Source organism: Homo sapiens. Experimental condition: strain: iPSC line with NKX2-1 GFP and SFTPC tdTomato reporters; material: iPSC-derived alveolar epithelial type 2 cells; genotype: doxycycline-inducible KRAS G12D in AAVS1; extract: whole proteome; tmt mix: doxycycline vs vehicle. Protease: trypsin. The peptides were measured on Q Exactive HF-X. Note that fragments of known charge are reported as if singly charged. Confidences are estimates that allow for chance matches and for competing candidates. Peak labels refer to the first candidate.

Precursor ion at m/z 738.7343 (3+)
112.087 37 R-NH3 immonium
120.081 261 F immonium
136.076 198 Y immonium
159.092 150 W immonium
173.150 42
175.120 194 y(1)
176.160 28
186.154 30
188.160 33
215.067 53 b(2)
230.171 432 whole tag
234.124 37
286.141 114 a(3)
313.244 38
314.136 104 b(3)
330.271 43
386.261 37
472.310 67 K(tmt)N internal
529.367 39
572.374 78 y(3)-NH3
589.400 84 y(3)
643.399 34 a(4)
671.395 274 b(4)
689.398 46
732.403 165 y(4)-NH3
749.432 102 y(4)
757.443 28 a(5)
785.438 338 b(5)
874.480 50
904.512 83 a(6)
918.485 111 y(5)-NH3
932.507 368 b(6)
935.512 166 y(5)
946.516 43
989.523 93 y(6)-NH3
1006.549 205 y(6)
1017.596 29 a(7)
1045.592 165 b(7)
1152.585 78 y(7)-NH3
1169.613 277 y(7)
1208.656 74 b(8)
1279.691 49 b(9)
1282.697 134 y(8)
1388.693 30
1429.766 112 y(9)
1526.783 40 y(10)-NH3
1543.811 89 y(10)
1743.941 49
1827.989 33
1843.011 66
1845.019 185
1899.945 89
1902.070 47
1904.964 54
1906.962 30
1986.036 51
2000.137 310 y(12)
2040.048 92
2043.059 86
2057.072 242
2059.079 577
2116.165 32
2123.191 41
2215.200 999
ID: (ac)-GDVK(tmt)NFLYAWC(cam)GK(tmt)R
Confidence in the match: 99%
PTMs: acetylation on the N-terminus, a TMT 6/10/11-plex tag on K4, carbamidomethylation on C11 and a TMT 6/10/11-plex tag on K13
Formula: C96[13C]8H158N24[15N]2O25S
Monoisotopic mass: 2213.1821 Da
Share of listed intensity explained: 62%
Backbone bonds with an ion: 11 of 13
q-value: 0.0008
Protein: ATP-dependent RNA helicase A (DHX9, Q08211)
Organism: Homo sapiens
Order not fixed by the main ion series: G1-D2, G12-K13